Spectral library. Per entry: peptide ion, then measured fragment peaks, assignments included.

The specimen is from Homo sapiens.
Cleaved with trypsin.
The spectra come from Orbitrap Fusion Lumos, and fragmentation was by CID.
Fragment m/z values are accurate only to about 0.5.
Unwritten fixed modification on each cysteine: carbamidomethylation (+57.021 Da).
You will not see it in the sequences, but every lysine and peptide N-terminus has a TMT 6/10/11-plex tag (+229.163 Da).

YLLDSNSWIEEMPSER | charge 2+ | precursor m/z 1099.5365
1) 393.25	181 b1
2) 471.21	85 y4-17
3) 488.18	178 y4
4) 506.31	229 b2
5) 619.34	471 y5
6) 620.41	210 y5 13C
7) 734.38	743 b4
8) 735.46	474
9) 748.29	184 y6
10) 749.32	85 y6 13C
11) 877.39	131 y7
12) 878.50	108
13) 935.56	105 b6
14) 990.44	82 y8
15) 991.69	98
16) 1022.64	106 b7
17) 1023.62	80 b7 13C
18) 1024.61	126
19) 1025.76	129
20) 1068.02	88
21) 1082.42	101
22) 1177.57	89
23) 1209.56	97
24) 1264.69	121
25) 1321.76	97 b9
26) 1322.73	142
27) 1378.64	84
28) 1450.72	103 b10
29) 1451.85	191
30) 1464.68	488 y12
31) 1465.69	999
32) 1466.98	171
33) 1579.72	280 y13 or b11
34) 1580.74	680
35) 1581.92	118
36) 1693.75	265 b12-17
37) 1694.78	89 b12-17 13C
38) 1710.84	90 b12
39) 1711.80	216
40) 1806.86	242
Confidence: 99%

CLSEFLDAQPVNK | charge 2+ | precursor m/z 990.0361
1) 376.18	144 y1
2) 390.15	105 b1
3) 490.29	168 y2
4) 686.39	999 y4
5) 687.55	483 y4 13C
6) 719.19	162 b4
7) 720.25	178
8) 866.43	229 b5
9) 867.35	158 b5 13C
10) 885.44	567 y6
11) 886.61	509
12) 937.03	533
13) 957.50	97
14) 958.56	360
15) 964.34	104
16) 966.81	143
17) 967.86	107
18) 968.52	111
19) 970.23	137
20) 972.49	210
21) 973.33	141
22) 979.48	244 b6
23) 981.59	279
24) 1001.51	99
25) 1073.91	157
26) 1094.54	543 b7
27) 1095.70	622
28) 1114.54	207
29) 1165.48	122 b8
30) 1166.49	157
31) 1182.62	116
32) 1261.76	148
33) 1293.58	230 b9
34) 1294.59	537
35) 1295.53	203
36) 1390.92	107
37) 1477.77	199
38) 1490.84	96
39) 1821.91	138
40) 1822.92	152
Confidence: 99%